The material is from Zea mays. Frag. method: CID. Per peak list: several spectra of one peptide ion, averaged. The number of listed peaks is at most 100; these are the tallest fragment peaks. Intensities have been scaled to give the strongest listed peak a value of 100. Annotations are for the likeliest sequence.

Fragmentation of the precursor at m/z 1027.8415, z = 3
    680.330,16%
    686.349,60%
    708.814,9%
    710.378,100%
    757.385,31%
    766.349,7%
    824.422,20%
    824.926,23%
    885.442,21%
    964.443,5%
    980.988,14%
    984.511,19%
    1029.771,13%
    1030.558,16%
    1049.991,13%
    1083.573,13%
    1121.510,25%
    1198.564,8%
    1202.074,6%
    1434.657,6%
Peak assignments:
| m/z | ion |
|---|---|
| 710.378 | y14++ |
| 686.349 | y6 |
| 757.385 | y7 |
| 1121.510 | b11 |
| 824.926 | y16++ 13C |
| 885.442 | y8 |
| 824.422 | y16++ |
| 984.511 | y9 |
| 680.330 | b6 |
| 980.988 | y19++ |
| 1083.573 | y10 |
Peptide candidates:
* QVGFFTPDASAPSEPMPPAAVVQAPSAQQR (0.90)
Modifications: none
Matched intensity: 80%
Backbone bonds with an ion: 9 of 29
Residues the ladder does not order: Q1-T6, P7-A11, P12-E14, P15-M16, P17-A20, P25-R30